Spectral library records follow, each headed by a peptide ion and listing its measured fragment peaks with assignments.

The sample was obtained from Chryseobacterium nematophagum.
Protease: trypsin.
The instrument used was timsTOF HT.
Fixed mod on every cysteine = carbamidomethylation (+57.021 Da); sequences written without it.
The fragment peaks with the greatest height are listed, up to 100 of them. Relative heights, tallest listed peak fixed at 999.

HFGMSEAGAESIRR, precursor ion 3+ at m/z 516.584
257.143 [39] = a2;
258.141 [29];
274.614 [23];
285.134 [112] = b2;
357.212 [23] = y6-H2O++;
385.194 [27];
389.246 [21];
405.162 [33];
426.209 [20];
430.235 [64] = y8++;
436.228 [20];
440.194 [31];
442.727 [83];
455.079 [23];
473.194 [32] = b4;
506.237 [38];
507.246 [39];
513.291 [24];
514.308 [30] = y4-NH3;
519.294 [29];
525.722 [32];
528.314 [62];
531.336 [35] = y4;
538.780 [63];
542.222 [24] = b5-H2O;
559.295 [20];
560.232 [28] = b5;
573.228 [20];
584.299 [21];
599.375 [109];
603.799 [76] = y11++;
614.249 [21];
615.306 [21];
623.319 [28];
627.313 [37];
634.317 [30];
643.259 [24];
643.347 [31];
643.356 [60] = y5-NH3;
647.291 [29];
655.264 [21];
655.798 [30];
660.382 [24] = y5;
670.628 [20];
674.373 [58];
689.275 [67] = b6;
690.266 [26];
690.840 [21];
696.367 [26];
706.296 [24];
706.331 [92];
714.382 [49] = y6-NH3;
717.269 [32];
725.351 [29];
756.343 [26];
757.375 [21];
771.405 [81];
771.408 [150] = y7-NH3;
774.389 [34];
775.377 [34];
786.285 [24];
788.411 [20];
788.424 [30];
788.434 [48] = y7;
788.445 [68];
813.323 [30];
817.327 [26] = b8;
819.390 [25];
841.402 [28];
842.440 [70] = y8-NH3;
858.507 [25];
859.468 [23] = y8;
860.476 [26];
870.432 [47];
883.467 [21];
884.455 [86];
903.449 [24];
921.523 [29];
990.422 [20];
1030.617 [65];
1032.530 [139];
1035.419 [21];
1058.520 [66] = y10-NH3;
1101.529 [22];
1108.501 [27];
1133.500 [40];
1147.594 [28];
1160.543 [47];
1239.595 [31];
1245.605 [56] = y12-H2O;
1245.623 [49];
1255.563 [22];
1263.615 [953] = y12;
1276.630 [47];
1392.661 [60] = y13-H2O;
1410.682 [999] = y13;
1431.696 [35];
1438.667 [74];
1529.750 [72];
1547.742 [580] = p
Estimated confidence: confident

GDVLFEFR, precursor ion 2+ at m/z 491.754
261.156 [13];
266.127 [22];
272.123 [20] = b3;
272.130 [12];
274.159 [11];
277.118 [11] = int FE;
296.161 [12];
299.138 [16];
305.152 [11];
306.167 [11];
322.172 [18];
322.188 [42] = y2;
332.139 [16];
338.176 [11];
339.205 [39];
347.184 [21] = y5-H2O++;
348.182 [17];
357.210 [12];
367.197 [11] = b4-H2O;
377.120 [16];
392.206 [14];
392.713 [21];
399.187 [12];
401.218 [13];
416.193 [20];
423.181 [15];
427.238 [13];
429.249 [19];
433.222 [46] = y3-H2O;
442.227 [20];
450.431 [12];
451.228 [76] = y3;
451.236 [111];
453.272 [15];
468.730 [15];
471.771 [14];
472.287 [15];
472.297 [28];
475.289 [12];
476.617 [22];
489.281 [25];
499.752 [11];
504.278 [22];
508.286 [12];
514.265 [13] = b5-H2O;
523.795 [12];
534.309 [13];
536.252 [15];
536.281 [11];
542.280 [12];
548.707 [15];
552.324 [14];
563.263 [17];
566.373 [25];
573.317 [14];
573.359 [12];
581.278 [77] = y4-NH3;
582.308 [33];
586.288 [13];
587.254 [11];
592.309 [14];
595.355 [11];
598.278 [19];
598.299 [999] = y4;
599.370 [11];
603.319 [27];
605.354 [11];
606.372 [15];
617.351 [11];
624.362 [14];
633.336 [15];
667.834 [16];
674.901 [11];
682.356 [17];
683.341 [11];
686.367 [12];
694.359 [24] = y5-NH3;
705.363 [16];
711.384 [706] = y5;
712.412 [11];
721.377 [14];
723.352 [11];
734.335 [14];
750.383 [29];
750.404 [17];
750.421 [14];
785.424 [24];
797.407 [20];
810.445 [122] = y6;
810.464 [78];
819.391 [26];
823.397 [11];
836.421 [13];
837.419 [69];
837.448 [13];
848.451 [12];
886.553 [14];
964.488 [43];
981.586 [29];
982.543 [40]
Estimated confidence: confident

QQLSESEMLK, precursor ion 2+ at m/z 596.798
223.077 [22];
240.094 [38];
260.197 [28] = y2;
325.186 [39];
330.161 [22];
353.180 [40] = b3-NH3;
360.646 [28];
370.208 [32] = b3;
383.667 [35];
389.665 [28];
391.236 [82] = y3;
405.175 [29];
405.182 [26];
416.146 [25];
417.687 [25];
422.207 [46];
423.184 [34];
429.260 [27];
433.155 [70] = int SESE;
440.219 [49];
441.200 [34];
452.227 [23];
484.247 [22];
488.196 [23];
495.155 [23];
501.257 [38];
502.275 [33];
512.222 [23];
520.276 [41] = y4;
520.285 [76];
526.250 [28];
528.229 [25];
530.299 [28];
531.253 [28];
533.223 [28];
537.312 [28];
546.187 [33];
547.198 [23];
564.206 [61];
566.303 [30];
568.273 [129] = b5-H2O;
568.285 [23];
579.282 [31];
579.779 [72];
587.306 [86];
587.803 [162];
607.305 [221];
607.321 [149];
624.822 [24];
630.271 [25];
637.290 [36];
655.298 [24];
655.310 [27] = b6-H2O;
659.265 [34];
659.281 [34];
667.433 [22];
672.351 [43];
677.281 [43];
686.362 [22];
694.317 [27];
707.395 [23];
718.341 [36] = y6-H2O;
729.315 [23];
736.345 [199];
736.355 [251] = y6;
738.424 [35];
750.371 [33];
759.420 [28];
766.343 [73];
770.352 [24];
784.351 [308] = b7-H2O;
790.368 [24];
805.380 [23] = y7-H2O;
806.378 [25];
823.387 [999] = y7;
824.368 [72];
824.410 [34];
830.976 [23];
849.370 [41];
882.461 [37];
888.405 [32];
915.387 [200] = b8-H2O;
920.468 [25];
929.520 [25];
934.422 [27];
936.472 [397] = y8;
937.448 [25];
963.535 [23];
979.523 [38];
981.546 [23];
1028.476 [25] = b9-H2O;
1029.491 [34];
1030.457 [24];
1046.455 [25];
1047.496 [31] = y9-NH3;
1079.570 [43];
1174.574 [708];
1175.604 [111];
1191.638 [314];
1192.673 [81]
Estimated confidence: confident